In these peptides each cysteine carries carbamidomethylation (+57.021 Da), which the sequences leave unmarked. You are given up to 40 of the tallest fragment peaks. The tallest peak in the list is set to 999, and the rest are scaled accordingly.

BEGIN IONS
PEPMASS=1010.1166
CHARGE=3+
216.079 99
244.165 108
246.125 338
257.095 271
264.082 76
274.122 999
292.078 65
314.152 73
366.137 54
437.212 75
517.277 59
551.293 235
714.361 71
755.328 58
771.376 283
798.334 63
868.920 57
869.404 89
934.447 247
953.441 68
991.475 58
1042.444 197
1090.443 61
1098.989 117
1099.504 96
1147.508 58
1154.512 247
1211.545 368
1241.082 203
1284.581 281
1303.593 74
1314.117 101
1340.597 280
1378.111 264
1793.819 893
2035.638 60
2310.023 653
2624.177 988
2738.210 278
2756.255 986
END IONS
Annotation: no assignments
Proposed peptides: none found
Observed mass: 3027.328 Da

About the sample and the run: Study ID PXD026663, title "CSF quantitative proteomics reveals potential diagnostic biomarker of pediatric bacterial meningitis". This sample is of Homo sapiens origin. Conditions of this sample: material: cerebrospinal fluid. Proteins were digested with trypsin. Source instrument: Q Exactive. The peak lists were processed by MaxQuant, which moves fragments of known charge to their 1+ m/z.